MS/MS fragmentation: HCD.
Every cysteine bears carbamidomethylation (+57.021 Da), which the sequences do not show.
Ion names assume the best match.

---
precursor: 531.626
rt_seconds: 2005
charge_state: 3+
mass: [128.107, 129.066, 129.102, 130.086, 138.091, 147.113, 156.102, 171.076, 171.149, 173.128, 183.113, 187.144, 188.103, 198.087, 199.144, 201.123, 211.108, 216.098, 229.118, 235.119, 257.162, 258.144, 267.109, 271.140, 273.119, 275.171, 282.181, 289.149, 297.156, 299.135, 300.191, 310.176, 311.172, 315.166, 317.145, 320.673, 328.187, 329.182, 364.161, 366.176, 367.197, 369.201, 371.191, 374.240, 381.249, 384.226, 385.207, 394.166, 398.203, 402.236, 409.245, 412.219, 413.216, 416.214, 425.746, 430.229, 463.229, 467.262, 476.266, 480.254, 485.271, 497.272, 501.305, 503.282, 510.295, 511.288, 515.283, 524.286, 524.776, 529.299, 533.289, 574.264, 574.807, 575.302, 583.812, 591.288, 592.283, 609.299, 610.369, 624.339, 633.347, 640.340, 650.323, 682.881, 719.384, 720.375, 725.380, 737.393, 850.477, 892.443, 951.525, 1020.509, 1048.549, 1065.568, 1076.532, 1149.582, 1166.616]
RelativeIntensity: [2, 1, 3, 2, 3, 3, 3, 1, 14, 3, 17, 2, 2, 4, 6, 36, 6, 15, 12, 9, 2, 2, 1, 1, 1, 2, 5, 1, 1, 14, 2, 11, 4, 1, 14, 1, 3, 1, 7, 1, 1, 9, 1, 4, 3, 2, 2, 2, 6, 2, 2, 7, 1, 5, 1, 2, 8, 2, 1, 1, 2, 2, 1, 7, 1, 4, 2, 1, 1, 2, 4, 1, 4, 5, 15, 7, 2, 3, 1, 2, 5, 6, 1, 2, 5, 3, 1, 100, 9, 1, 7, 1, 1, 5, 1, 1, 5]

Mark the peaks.
y1 at 147.113 | y2 at 275.171 | y2 2+ at 138.091 | y3 at 374.240 | y4 at 503.282 | y5 at 640.340 | y5 2+ at 320.673 | y6 at 737.393 | y6 2+ at 369.201 | y7 at 850.477 | y7 2+ at 425.746 | y8 at 951.525 | y8 2+ at 476.266 | y9 at 1065.568 | y9 2+ at 533.289 | y10 at 1166.616 | y10 2+ at 583.812 | y11 2+ at 633.347 | y12 2+ at 682.881 | b2 at 229.118 | b3 at 328.187 | y1-H2O at 129.102 | y1-NH3 at 130.086 | y2-H2O at 257.162 | y2-NH3 at 258.144 | y4-H2O at 485.271 | y6-H2O at 719.384 | y8-H2O 2+ at 467.262 | y9-NH3 at 1048.549 | y9-H2O 2+ at 524.286 | y9-NH3 2+ at 524.776 | y10-NH3 at 1149.582 | y10-H2O 2+ at 574.807 | y10-NH3 2+ at 575.302 | b2-H2O at 211.108 | b3-H2O at 310.176 | b4-H2O at 409.245 | b5-H2O at 510.295 | b6-H2O at 624.339 | b7-H2O at 725.380 | a2 at 201.123 | a3 at 300.191 | internal-VV-CO at 171.149 | internal-TN-CO at 188.103 | internal-TN-H2O at 198.087 | internal-VV at 199.144 | internal-TN at 216.098 | internal-PH at 235.119 | internal-HE at 267.109 | internal-VTN-H2O at 297.156 | internal-TNT-H2O at 299.135 | internal-NTI-H2O at 311.172 | internal-VTN at 315.166 | internal-TNT at 317.145 | internal-NTI at 329.182 | internal-PHE at 364.161 | internal-HEV at 366.176 | internal-VTNT at 416.214 | internal-TNTI at 430.229 | internal-PHEV at 463.229 | internal-PHEVQ at 591.288

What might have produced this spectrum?
EVVVTNTIPHEVQK (0.99)